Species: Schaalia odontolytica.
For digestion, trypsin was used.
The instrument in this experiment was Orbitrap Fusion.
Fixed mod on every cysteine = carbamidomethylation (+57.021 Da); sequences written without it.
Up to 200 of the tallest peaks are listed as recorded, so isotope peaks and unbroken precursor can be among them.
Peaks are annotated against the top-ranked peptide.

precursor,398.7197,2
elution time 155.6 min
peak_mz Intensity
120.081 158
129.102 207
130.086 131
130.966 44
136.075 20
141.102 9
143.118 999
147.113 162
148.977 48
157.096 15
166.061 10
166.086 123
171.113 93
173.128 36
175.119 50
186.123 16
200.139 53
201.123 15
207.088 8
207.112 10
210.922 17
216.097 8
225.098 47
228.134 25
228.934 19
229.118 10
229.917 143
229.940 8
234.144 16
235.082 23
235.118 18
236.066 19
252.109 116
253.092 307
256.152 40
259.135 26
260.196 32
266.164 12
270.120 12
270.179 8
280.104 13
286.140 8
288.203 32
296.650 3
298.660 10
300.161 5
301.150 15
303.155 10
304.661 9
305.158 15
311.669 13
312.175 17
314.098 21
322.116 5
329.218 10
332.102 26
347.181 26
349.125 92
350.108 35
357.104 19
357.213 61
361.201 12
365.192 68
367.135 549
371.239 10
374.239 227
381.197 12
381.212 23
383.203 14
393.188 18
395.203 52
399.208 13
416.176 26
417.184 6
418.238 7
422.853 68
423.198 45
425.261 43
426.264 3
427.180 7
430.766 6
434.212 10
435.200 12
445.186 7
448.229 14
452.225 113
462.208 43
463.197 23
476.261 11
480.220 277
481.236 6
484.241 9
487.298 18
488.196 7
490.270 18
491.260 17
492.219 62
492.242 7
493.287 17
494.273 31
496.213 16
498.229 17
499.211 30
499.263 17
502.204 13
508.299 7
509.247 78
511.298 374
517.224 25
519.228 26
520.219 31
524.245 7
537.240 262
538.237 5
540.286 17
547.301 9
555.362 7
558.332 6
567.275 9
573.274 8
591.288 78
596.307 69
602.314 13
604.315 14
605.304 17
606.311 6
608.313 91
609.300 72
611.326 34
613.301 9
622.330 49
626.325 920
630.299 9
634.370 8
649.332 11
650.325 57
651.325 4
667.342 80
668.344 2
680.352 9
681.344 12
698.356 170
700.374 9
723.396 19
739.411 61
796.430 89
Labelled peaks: 143.118 -> a2 | 626.325 -> y5 | 367.135 -> int(DHN) | 511.298 -> y4 | 253.092 -> int(DH) | 480.220 -> int(IDHN) | 537.240 -> b5 | 374.239 -> y3 | 129.102 -> y1-H2O | 147.113 -> y1 | 130.086 -> y1-NH3 | 252.109 -> int(HN) | 171.113 -> b2 | 608.313 -> y5-H2O | 796.430 -> precursor | 509.247 -> a5 | 609.300 -> y5-NH3 | 365.192 -> int(HNI) | 357.213 -> y3-NH3 | 739.411 -> y6 | 650.325 -> b6 | 200.139 -> int(NI-CO) | 395.203 -> a4 | 622.330 -> a6 | 225.098 -> int(DH-CO) | 423.198 -> b4 | 256.152 -> y4^2 | 260.196 -> y2 | 520.219 -> b5-NH3 | 494.273 -> y4-NH3 | 519.228 -> b5-H2O | 228.134 -> int(NI) | 493.287 -> y4-H2O | 201.123 -> int(ID-CO) | 361.201 -> y6-H2O^2 | 229.118 -> int(ID) | 304.661 -> y5-H2O^2 | 286.140 -> b3 | 651.325 -> b6+i
Possible sequences: {"GIDHNIK": 0.99}
PTMs: none
Molecular formula: C34H57N11O11
Monoisotopic mass: 795.4239 Da
Error: +1.2 ppm
Intensity explained: 68%
Bonds covered: 6 of 6
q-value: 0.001
Source protein: Malate dehydrogenase (mdh, A0A0V8RY54)
Residues: 307-313
Neutral mass: 795.425 Da
Peptide ends: one end was not made by the enzyme
Stretches of unproven order: none